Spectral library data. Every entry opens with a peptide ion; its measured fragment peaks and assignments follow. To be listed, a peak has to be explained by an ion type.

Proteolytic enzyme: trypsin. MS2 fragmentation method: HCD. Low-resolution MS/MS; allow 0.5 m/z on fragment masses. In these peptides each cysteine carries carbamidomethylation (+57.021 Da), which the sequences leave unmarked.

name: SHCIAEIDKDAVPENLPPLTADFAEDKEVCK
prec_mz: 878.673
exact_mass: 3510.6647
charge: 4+
mz_array: [147.01, 225.03, 307.19, 384.96, 454.22, 498.14, 535.13, 569.20, 585.73, 620.82, 698.21, 725.36, 778.41, 783.35, 811.37, 811.84, 860.41, 907.42, 926.38, 927.45, 978.45, 1086.94, 1125.49, 1169.44, 1240.54, 1311.54, 1312.57, 1339.57, 1340.55, 1412.52, 1622.61, 1623.76, 1719.76, 1720.80]
intensity_array: [10, 36, 32, 30, 24, 32, 13, 19, 10, 13, 20, 10, 9, 10, 15, 12, 100, 26, 19, 14, 16, 11, 15, 11, 21, 17, 10, 34, 13, 9, 11, 9, 34, 27]
ann: ["y1", "b2", "y2", "b3", "y7^2+", "b4", "y4", "b5", "b10^2+", "b11^2+ or y10^2+", "b6", "y19^3+", "y6", "b14^2+ or a7", "b7", "y14^2+", "y15^2+", "y7", "b8", "b8 M+1", "y8", "y19^2+", "y9", "b10", "y10 or b11", "y11", "y11 M+1", "b12", "b12 M+1", "y12", "y14", "y14 M+1", "y15", "y15 M+1"]
Reliability: almost certain

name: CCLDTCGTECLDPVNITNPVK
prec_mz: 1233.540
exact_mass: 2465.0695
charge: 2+
mz_array: [228.16, 246.07, 293.10, 321.08, 343.20, 434.11, 440.26, 457.22, 531.14, 532.23, 549.15, 550.14, 558.29, 559.19, 633.21, 650.15, 671.35, 785.42, 884.41, 963.60, 964.51, 981.56, 982.65, 1096.61, 1097.61, 1209.74, 1369.69, 1370.71, 1498.72, 1599.66, 1600.75, 1656.76, 1816.79, 1817.70]
intensity_array: [6, 7, 9, 44, 54, 21, 5, 18, 5, 5, 32, 5, 21, 6, 8, 8, 11, 37, 5, 5, 11, 100, 31, 27, 9, 13, 22, 13, 8, 14, 6, 14, 8, 9]
ann: ["y2-H2O", "y2", "a2", "b2", "y3", "b3", "y4-NH3", "y4", "b4-H2O", "b4-NH3", "b4", "b4 M+1", "y5", "y5 M+1", "b5-NH3", "b5", "y6", "y7", "y8", "y9-H2O", "y9-NH3", "y9", "y9 M+1", "y10", "y10 M+1", "y11", "y12", "y12 M+1", "y13", "y14", "y14 M+1", "y15", "y16", "y16 M+1"]
Reliability: almost certain